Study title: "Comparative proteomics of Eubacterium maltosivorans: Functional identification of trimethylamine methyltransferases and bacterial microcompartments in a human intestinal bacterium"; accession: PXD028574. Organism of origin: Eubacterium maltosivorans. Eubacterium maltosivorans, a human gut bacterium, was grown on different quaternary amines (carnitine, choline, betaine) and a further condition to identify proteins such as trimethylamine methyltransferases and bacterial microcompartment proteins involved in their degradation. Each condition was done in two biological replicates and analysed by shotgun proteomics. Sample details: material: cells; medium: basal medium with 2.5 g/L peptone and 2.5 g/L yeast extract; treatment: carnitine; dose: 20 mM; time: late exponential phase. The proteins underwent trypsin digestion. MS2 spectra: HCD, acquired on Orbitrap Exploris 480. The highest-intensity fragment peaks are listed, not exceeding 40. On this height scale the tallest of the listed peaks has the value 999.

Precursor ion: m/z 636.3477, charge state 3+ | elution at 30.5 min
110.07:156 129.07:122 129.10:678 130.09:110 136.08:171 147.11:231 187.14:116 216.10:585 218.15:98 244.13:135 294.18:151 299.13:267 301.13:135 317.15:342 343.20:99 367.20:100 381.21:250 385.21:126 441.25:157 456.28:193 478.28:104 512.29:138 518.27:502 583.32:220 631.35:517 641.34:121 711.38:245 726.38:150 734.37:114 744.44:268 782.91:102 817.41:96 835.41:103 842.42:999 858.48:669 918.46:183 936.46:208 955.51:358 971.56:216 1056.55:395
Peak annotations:
129.10 y(1)-H2O+
858.48 y(7)+
631.35 y(5)+
518.27 y(4)+
744.44 y(6)+
381.21 y(3)+
147.11 y(1)+
971.56 y(8)+
936.46 b(8)+
456.28 b(4)+
918.46 b(8)-H2O+
136.08 immonium Y
110.07 immonium H
726.38 y(12)++
244.13 DK internal
301.13 HY internal
734.37 b(6)+
130.09 y(1)-NH3+
478.28 NIIH internal
835.41 b(7)+
782.91 y(13)++
343.20 b(3)+
218.15 y(2)+
817.41 b(7)-H2O+
Match: VDKIYDTTLNIIHYAK
Assignment confidence: 0.99
Competing matches: none
Modified residues: none
Mass error: +0.7 ppm
Explained intensity: 55%
Bonds covered: 12 of 15
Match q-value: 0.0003
Protein: Glu/Leu/Phe/Val dehydrogenase (CPZ25_019405, A0A4P9CF56)
Protein positions: 309-324
Organism: Eubacterium maltosivorans
Neutral mass: 1906.021 Da
Order taken from the database: V1-K3, Y5-D6
Probable second peptide in the scan: TNTIMQAAFFK (2+), giving b(2)+ 216.10, y(2)+ 294.18, b(3)+ 317.15, y(3)+ 441.25, y(4)+ 512.29, y(5)+ 583.32, y(6)+ 711.38, y(7)+ 842.42, y(8)+ 955.51, y(9)+ 1056.55